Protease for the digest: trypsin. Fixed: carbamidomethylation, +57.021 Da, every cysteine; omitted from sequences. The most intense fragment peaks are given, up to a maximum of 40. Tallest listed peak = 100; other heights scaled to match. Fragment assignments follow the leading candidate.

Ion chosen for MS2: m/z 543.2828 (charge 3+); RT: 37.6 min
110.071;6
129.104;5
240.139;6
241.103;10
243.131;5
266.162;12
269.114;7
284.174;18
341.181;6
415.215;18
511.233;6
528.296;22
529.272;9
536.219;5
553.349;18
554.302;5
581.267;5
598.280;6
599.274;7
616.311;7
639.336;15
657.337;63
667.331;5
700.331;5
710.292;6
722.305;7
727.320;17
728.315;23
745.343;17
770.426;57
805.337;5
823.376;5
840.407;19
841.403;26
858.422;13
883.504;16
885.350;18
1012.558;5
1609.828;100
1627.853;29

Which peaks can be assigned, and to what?
y2 +HK 284.174
y3 +M 415.215
y4 +I 528.296
y5 +E 657.337
y6 +L 770.426
y7 +L 883.504
y8 +E 1012.558
b6 745.343
b7 +L 858.422
y1-H2O 129.104
y2-H2O 266.162
y5-H2O 639.336
b2-NH3 240.139
b3-NH3 341.181
b5-H2O 598.280
b5-NH3 599.274
b6-H2O 727.320
b6-NH3 728.315
b7-H2O 840.407
b7-NH3 841.403
parent 1627.853
internal EIMH 511.233
Imm-H 110.071

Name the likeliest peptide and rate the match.
QKTEEELLEIMHK - 0.99